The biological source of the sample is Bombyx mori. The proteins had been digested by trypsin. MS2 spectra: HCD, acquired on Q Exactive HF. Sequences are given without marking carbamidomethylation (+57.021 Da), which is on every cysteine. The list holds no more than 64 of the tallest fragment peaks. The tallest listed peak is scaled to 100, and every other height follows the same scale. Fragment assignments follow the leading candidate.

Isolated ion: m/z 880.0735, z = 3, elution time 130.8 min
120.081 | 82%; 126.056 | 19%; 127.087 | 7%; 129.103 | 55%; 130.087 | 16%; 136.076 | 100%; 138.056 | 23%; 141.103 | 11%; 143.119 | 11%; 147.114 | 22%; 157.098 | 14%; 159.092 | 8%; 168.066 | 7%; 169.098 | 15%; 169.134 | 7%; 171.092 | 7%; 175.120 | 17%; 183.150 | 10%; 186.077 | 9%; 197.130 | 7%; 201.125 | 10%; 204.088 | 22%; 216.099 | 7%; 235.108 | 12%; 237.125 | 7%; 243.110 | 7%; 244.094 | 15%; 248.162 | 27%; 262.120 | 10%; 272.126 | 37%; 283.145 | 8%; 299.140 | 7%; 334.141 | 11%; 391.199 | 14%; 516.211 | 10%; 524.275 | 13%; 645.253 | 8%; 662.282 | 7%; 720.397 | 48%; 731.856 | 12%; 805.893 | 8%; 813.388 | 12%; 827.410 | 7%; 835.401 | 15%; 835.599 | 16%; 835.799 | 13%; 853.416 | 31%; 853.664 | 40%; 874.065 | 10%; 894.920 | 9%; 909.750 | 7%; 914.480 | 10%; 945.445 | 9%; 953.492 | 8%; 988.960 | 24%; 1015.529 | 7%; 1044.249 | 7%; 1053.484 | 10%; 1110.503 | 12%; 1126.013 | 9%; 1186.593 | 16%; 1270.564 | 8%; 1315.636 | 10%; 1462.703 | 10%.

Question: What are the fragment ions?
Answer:
  136.08 Y immonium
  120.08 F immonium
  129.10 a2
  720.40 y6
  272.13 b3
  248.16 y2
  988.96 y17^2
  147.11 y1
  1186.59 y11
  130.09 y1-17
  244.09 internal NE
  157.10 b2
  524.28 y4
  813.39 y14^2
  1110.50 y19^2
  731.86 y13^2
  334.14 internal FEG
  516.21 b5-17
  874.07 p-18^3
  1462.70 y13
  262.12 internal FN
  1053.48 y18^2
  1315.64 y12
  914.48 y8
  945.45 y16^2
  894.92 y15^2
  645.25 b6-17
  216.10 internal NT
  197.13 internal PV
  662.28 b6
  169.13 internal PV-28
  1015.53 y9

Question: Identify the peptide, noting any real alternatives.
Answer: VGDFNESTYYFEGNTGHPVFETK
Certainty: 99%
Other candidates: none found

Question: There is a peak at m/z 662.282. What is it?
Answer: m/z 662.282 is assigned as b6, that is, the first 6 residues (VGDFNE), charge 1+.

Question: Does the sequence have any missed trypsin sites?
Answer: Missed cleavages: none.

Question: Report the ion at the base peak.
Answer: You are looking at Y immonium at m/z 136.076, which corresponds to the immonium ion of tyrosine.